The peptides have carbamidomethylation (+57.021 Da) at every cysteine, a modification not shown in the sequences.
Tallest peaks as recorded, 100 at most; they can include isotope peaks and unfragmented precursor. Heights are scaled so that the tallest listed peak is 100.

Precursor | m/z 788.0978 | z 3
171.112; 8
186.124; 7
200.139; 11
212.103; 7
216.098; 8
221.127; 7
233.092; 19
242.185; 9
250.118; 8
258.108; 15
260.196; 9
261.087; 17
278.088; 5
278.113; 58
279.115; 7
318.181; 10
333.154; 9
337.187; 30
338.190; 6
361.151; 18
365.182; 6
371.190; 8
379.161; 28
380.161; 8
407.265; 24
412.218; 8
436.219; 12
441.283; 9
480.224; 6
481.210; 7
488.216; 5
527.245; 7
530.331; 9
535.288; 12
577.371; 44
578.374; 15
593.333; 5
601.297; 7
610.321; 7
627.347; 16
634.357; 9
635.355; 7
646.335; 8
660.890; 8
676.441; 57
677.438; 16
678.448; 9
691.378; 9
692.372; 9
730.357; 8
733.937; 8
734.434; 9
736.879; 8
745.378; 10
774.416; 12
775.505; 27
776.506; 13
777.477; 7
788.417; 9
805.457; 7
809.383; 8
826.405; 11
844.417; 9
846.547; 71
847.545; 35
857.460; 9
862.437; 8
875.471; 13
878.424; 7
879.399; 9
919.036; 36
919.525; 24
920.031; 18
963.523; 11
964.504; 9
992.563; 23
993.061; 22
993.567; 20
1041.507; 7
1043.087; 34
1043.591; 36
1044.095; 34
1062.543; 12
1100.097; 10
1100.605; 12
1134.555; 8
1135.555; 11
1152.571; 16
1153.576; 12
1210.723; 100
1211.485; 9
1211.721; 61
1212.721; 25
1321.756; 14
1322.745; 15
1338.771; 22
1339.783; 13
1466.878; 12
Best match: YNTFGEALKQPD(-h2o)GIAVVGIFLK
Confidence: 0.85
Modifications: dehydration on D12; Theoretical neutral mass: 2361.2733 Da; Precursor error: -0.7 ppm; Share of listed intensity explained: 70%; Bond coverage: 13 of 21; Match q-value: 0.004; Taxon: Mus musculus; Precursor neutral mass: 2361.272 Da; Residues whose order the peaks leave open: G5-L8, P11-I14, G18-I19, L21-K22
Marked peaks:
mz,ion
1210.723,y(12)
846.547,y(8)
1211.721,y(12) M+1
278.113,b(2)
676.441,y(6)
577.371,y(5)
1043.591,y(20)²⁺ M+1
919.036,y(18)²⁺
847.545,y(8) M+1
1043.087,y(20)²⁺
1044.095,y(20)²⁺ M+2
379.161,b(3)
775.505,y(7)
1212.721,y(12) M+2
407.265,y(3)
992.563,y(19)²⁺
993.061,y(19)²⁺ M+1
1338.771,y(13)
993.567,y(19)²⁺ M+2
361.151,b(3)-H2O
261.087,b(2)-NH3
1152.571,b(10)
578.374,y(5) M+1
258.108,internal-GEA
1321.756,y(13)-NH3
1339.783,y(13) M+1
776.506,y(7) M+1
1153.576,b(10) M+1
1466.878,y(14)
1100.605,y(21)²⁺ M+1
535.288,internal-PD(-h2o)GIAV
436.219,internal-PD(-h2o)GIA
1135.555,b(10)-NH3
1100.097,y(21)²⁺
318.181,internal-GIF
260.196,y(2)
441.283,internal-ALKQ
734.434,y(14)²⁺ M+1
879.399,b(8)-NH3
242.185,y(2)-H2O
1134.555,b(10)-H2O
216.098,internal-NT
250.118,a(2)
660.890,y(13)-H2O²⁺
371.190,internal-GEAL
380.161,b(3) M+1
171.112,internal-GI
733.937,y(14)²⁺
279.115,b(2) M+1
365.182,internal-PD(-h2o)GI

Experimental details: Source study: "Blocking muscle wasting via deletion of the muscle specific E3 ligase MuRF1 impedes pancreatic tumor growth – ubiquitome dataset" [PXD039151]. Source species: Mus musculus. Experimental condition: material: tibialis anterior muscle (pooled); extract: diGly (K-ε-GG) ubiquitin remnant peptide enrichment. Proteolysis was carried out with trypsin. Mass spectrometer Orbitrap Fusion Lumos, fragmentation HCD.